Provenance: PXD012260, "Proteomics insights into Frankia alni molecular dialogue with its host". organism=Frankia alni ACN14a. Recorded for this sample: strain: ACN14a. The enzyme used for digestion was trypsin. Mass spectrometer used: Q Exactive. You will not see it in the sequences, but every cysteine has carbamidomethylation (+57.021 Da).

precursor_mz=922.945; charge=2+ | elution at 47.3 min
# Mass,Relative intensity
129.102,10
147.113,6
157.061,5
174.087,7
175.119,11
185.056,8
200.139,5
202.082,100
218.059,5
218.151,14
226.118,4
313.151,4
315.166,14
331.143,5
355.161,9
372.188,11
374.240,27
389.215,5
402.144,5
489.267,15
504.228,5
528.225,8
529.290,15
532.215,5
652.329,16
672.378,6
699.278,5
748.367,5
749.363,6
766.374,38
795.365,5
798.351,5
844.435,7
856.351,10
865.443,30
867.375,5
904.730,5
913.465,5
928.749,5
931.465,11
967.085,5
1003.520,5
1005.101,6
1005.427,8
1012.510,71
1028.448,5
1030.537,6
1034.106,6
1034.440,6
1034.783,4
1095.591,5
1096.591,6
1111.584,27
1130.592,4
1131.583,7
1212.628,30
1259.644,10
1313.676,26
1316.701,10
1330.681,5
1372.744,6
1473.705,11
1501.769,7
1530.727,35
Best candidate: SNIGCTTVFVNYDGVAK, 0.99
Modified residues: only the fixed ones; Chemical formula: C80H125N21O27S; Theoretical neutral mass: 1843.8774 Da; Matched intensity: 69%; Backbone bonds with an ion: 14 of 16; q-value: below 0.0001; From protein: Bifunctional protein GlmU (glmU, Q0RCC2); Protein's organism: Frankia alni; Residues whose order the peaks leave open: S1-N2, G14-V15
Peak assignments:
y1-H2O 129.10
y1 147.11
a2 174.09
b2-NH3 185.06
y2-H2O 200.14
b2 202.08
int. GC 218.06
y2 218.15
b3 315.17
int. IGC 331.14
b4-NH3 355.16
b4 372.19
y4 374.24
y5 489.27
a5 504.23
b5 532.22
y6 652.33
y7-H2O 748.37
y7 766.37
y8 865.44
y9 1012.51
y10 1111.58
y11 1212.63
y12 1313.68
y13 1473.71
y14 1530.73